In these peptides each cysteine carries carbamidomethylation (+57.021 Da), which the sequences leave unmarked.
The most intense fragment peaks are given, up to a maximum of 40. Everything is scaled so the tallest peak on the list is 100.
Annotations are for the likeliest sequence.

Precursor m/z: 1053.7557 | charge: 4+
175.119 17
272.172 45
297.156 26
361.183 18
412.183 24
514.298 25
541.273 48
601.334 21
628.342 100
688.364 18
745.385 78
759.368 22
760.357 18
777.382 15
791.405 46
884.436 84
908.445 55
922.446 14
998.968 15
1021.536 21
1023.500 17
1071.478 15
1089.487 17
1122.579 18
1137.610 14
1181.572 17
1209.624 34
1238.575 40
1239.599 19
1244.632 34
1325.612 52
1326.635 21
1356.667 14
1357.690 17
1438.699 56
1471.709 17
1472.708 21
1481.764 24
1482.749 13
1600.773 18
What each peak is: 175.119 = y1; 361.183 = y3; 628.342 = y6; 791.405 = y7; 922.446 = y8; 1023.500 = y9; 1181.572 = y11; 1238.575 = y12; 1325.612 = y13; 1438.699 = y14
ID: ETTYNSIM[Oxidation]KCDIDIRKDLYANNVLSGGTTMYPGIADR (0.90)
Precursor mass error: -0.9 ppm
Cleavages seen: 10 of 36
Observed mass: 4210.994 Da
Order taken from the database: E1-V23, G27-T28, P32-I34, A35-D36

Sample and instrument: The analysed material came from Homo sapiens. Dissociation method: HCD.